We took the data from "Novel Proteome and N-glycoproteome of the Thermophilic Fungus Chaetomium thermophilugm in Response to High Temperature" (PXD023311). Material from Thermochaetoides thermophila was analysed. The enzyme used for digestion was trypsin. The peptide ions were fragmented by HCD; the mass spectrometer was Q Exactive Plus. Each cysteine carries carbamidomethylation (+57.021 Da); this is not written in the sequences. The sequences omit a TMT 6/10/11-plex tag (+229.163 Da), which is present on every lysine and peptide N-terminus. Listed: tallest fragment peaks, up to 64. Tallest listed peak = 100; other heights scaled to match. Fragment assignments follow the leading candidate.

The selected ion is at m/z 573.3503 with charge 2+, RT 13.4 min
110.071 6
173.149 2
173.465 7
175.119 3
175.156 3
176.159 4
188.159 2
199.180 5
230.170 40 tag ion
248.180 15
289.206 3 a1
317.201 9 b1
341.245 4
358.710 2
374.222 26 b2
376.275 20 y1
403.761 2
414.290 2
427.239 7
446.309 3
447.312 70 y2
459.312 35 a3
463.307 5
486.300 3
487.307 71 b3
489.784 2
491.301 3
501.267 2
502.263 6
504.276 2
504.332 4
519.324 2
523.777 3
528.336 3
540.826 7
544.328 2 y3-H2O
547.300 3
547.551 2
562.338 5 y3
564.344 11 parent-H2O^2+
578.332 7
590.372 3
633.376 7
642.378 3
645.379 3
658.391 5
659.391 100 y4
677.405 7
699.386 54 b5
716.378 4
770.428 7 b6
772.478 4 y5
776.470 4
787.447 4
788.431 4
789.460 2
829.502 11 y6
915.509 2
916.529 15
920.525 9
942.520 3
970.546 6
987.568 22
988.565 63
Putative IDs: {"SGIPDAK": "99%"}
PTMs: only the fixed ones | Chemical formula: C45[13C]8H90N10[15N]2O15 | Calculated monoisotopic mass: 1144.6858 Da | Mass error: +0.2 ppm | Explained intensity: 62% | Cleavages seen: 6 of 6 | Taxon: Chaetomium thermophilum | Precursor neutral mass: 1144.686 Da | Order taken from the database: none